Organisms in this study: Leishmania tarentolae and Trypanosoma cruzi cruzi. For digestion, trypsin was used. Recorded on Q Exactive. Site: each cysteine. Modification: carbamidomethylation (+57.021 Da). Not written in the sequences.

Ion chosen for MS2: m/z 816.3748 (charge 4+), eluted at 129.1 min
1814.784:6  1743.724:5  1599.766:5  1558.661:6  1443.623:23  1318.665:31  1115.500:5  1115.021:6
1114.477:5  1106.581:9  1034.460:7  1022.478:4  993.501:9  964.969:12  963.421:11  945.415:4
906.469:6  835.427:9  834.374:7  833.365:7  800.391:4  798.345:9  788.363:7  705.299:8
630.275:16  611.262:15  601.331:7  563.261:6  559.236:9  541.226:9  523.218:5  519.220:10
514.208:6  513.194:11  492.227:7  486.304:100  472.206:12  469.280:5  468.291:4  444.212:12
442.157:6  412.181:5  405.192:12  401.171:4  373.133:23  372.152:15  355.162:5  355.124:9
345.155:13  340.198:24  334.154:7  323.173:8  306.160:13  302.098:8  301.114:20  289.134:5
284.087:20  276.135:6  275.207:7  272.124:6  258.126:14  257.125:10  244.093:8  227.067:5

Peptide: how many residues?
31 residues long.

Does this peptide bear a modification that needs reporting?
None to report.

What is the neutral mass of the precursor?
3261.470 Da, from (m/z − 1.00728) × 4.

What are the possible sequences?
- AEGDVSAWFAGQDPTMGSHPDISASFDPNKK [99%]

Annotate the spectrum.
244.09 is int. QD | 257.13 is int. AGQ | 272.12 is int. GDV | 275.21 is y2+ | 276.14 is int. FAG | 284.09 is int. EGD-H2O | 301.11 is int. GQD | 302.10 is int. EGD | 306.16 is int. WF-CO | 334.15 is int. WF | 340.20 is int. PNK | 345.16 is int. SAW | 355.12 is b4-H2O+ | 372.15 is int. AGQD | 373.13 is b4+ | 405.19 is int. AWF | 444.21 is a5+ | 468.29 is y4-H2O+ | 469.28 is y4-NH3+ | 472.21 is b5+ | 486.30 is y4+ | 492.23 is int. SAWF | 541.23 is b6-H2O+ | 559.24 is b6+ | 601.33 is y5+ | 611.26 is int. PTMGSH | 630.28 is b7+ | 798.35 is b8-H2O+ | 800.39 is y15++ | 835.43 is y7+ | 906.47 is y8+ | 945.42 is b9-H2O+ | 963.42 is b9+ | 964.97 is y18++ | 993.50 is y9+ | 1022.48 is y19++ | 1034.46 is b10+ | 1106.58 is y10+ | 1115.02 is y21++ | 1318.67 is y12+ | 1599.77 is y15+